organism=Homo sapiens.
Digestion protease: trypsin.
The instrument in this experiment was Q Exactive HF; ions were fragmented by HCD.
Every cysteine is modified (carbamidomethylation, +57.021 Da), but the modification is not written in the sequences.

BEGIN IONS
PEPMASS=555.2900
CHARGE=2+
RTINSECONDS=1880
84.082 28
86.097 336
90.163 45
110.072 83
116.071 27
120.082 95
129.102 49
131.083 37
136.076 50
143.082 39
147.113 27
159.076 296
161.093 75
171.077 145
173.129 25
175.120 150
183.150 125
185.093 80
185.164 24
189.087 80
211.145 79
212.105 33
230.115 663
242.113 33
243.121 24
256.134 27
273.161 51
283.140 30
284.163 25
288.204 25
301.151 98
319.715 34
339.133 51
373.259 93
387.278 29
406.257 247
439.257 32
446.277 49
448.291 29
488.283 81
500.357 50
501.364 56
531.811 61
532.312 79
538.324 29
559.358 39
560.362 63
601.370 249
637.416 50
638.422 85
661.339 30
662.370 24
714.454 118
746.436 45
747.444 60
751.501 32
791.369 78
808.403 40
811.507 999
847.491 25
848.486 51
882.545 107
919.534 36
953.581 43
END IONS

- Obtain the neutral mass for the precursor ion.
  The neutral mass is 1108.565 Da, from (m/z − 1.00728) × 2.

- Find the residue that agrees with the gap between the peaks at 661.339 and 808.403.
  Peak-to-peak difference 147.064; matches phenylalanine (F), residue mass 147.068.

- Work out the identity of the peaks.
  y1 147.113; y5 661.339; y6 808.403; b2 189.087; y1-H2O 129.102; y6-NH3 791.369; b2-H2O 171.077; b3-H2O 284.163; a2 161.093; imm. K-NH3 84.082; imm. L/I 86.097; imm. F 120.082

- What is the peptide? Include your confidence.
  TSIFWNDVK
Match confidence: 99%

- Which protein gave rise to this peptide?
  Eukaryotic translation initiation factor 3 subunit B (EIF3B, P55884), residues 316 to 324.

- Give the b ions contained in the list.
  b2.